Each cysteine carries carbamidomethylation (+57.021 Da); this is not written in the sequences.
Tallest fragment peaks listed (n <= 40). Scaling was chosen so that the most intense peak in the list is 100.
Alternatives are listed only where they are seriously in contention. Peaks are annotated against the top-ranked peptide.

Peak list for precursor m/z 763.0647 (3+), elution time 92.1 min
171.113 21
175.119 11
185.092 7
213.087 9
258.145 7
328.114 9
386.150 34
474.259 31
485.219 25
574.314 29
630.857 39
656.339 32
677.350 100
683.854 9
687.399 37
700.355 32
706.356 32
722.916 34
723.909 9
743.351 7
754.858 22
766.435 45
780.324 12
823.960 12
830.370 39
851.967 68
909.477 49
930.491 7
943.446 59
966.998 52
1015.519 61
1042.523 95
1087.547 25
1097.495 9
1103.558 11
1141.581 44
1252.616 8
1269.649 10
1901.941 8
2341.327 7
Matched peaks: 175.12 is y1 +R, 574.31 is y10++, 630.86 is y11++ +L, 687.40 is y12++ +L, 722.92 is y13++ +A, 766.44 is y14++ +S, 851.97 is y16++ +GN, 909.48 is y17++ +D, 967.00 is y18++ +D, 1015.52 is y19++ +P, 677.35 is y19+++, 706.36 is y20+++ +S, 1087.55 is y21++ +G, 171.11 is b2 +LG, 258.15 is b3 +S, 185.09 is int. SP, 213.09 is int. PD, 328.11 is int. PDD
Best match: LGSPDDGNSALLSLPGYRPTTR (prob. 0.99)
PTMs: none
Chemical formula: C98H159N29O34
Calculated monoisotopic mass: 2286.1604 Da
Mass error: +5.2 ppm
Share of listed intensity explained: 55%
Source protein: Nuclear mitotic apparatus protein 1 (Numa1, E9Q7G0)
Species: Mus musculus
Measured neutral mass: 2286.172 Da
Order not shown by the fragments: G7-N8, S13-T21
Probably co-isolated: CPQVVISFYEER, charge 2, m/z 763.87; its peaks: 386.15 is b3, 485.22 is b4, 830.37 is y6, 943.45 is y7, 1042.52 is y8, 1269.65 is y10

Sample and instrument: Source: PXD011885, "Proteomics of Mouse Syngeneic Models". Source species: Mus musculus. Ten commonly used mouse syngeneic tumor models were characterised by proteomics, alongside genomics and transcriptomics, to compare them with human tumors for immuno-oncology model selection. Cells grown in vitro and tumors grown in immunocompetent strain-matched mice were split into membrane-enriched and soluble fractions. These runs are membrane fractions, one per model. Sample conditions: strain: CT26; tumor type: colorectal cancer; extract: membrane-enriched fraction. The protease here was trypsin. Acquired on Q Exactive with HCD.